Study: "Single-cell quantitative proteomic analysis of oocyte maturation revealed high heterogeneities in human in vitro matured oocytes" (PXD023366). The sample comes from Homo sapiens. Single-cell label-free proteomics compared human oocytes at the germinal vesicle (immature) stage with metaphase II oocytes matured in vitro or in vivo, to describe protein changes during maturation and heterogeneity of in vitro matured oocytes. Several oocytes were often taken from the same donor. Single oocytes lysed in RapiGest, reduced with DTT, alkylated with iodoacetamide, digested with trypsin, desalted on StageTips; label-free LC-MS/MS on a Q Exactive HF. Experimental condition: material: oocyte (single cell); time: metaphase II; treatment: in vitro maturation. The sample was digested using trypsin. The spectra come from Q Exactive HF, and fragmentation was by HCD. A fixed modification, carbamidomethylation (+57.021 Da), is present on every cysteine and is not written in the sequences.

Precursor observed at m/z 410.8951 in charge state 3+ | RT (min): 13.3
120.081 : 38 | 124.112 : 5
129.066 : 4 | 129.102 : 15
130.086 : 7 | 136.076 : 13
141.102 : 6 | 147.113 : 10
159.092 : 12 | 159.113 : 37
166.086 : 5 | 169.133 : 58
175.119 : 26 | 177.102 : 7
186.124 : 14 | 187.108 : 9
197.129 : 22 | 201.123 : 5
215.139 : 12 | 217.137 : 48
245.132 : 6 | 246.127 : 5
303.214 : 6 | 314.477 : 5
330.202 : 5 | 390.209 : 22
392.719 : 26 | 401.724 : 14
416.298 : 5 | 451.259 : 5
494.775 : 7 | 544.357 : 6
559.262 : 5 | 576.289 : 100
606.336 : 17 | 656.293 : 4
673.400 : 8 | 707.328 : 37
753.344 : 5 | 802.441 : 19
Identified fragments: 175.119 y1; 215.139 a2; 303.214 y2; 392.719 y6-H2O++; 401.724 y6++; 416.298 y3; 451.259 y7++; 494.775 y8++; 544.357 y4; 673.400 y5; 802.441 y6
Match: ELSVEEQIKR
Posterior probability: 99%
Molecular formula: C52H91N15O19; Monoisotopic mass: 1229.6616 Da; Precursor mass error: +1.5 ppm; Intensity explained: 20%; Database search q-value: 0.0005; Neutral mass: 1229.663 Da; Residues the ladder does not order: E1-L2